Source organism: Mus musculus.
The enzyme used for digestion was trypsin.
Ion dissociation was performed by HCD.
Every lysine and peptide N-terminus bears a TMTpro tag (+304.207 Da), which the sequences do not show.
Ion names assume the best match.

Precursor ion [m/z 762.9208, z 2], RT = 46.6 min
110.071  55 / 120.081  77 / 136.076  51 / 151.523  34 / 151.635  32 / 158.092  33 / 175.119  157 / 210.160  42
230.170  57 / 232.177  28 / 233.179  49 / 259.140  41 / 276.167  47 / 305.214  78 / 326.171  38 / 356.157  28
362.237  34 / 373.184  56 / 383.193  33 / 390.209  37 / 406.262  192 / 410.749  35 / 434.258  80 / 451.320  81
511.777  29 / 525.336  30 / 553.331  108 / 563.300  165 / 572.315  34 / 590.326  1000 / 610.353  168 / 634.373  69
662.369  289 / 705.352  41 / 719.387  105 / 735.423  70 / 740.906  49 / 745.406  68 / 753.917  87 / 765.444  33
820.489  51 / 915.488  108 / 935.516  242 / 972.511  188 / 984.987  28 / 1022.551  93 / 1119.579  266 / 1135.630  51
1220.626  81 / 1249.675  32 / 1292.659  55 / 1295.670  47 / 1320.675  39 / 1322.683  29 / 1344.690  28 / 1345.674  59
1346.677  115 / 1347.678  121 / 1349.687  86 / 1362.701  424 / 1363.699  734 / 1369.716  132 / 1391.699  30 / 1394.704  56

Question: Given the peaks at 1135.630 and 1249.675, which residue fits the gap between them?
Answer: With a residue mass of 114.043, asparagine (N) matches the gap of 114.045.

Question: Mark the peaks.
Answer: imm. F 120.081 | y1-NH3 158.092 | y1 175.119 | y2-NH3 259.140 | y2 276.167 | cleaved tag 305.214 | PLD internal 326.171 | y3-NH3 373.184 | GPLD internal 383.193 | y3 390.209 | b1 406.262 | a2 525.336 | b2 553.331 | y5-H2O 572.315 | y5 590.326 | b3 610.353 | y6 705.352 | precursor-H2O²⁺ 753.917 | b5 820.489 | y8 915.488 | b6 935.516 | y9 972.511 | b7 1022.551 | y10 1119.579 | b8 1135.630 | b9 1249.675

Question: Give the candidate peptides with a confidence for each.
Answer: TFGPLDSLNTR
Match confidence: firm, 99%
Alternatives: none

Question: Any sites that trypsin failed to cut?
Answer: No missed sites.

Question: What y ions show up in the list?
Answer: y1, y2, y3, y5, y6, y8, y9 and y10.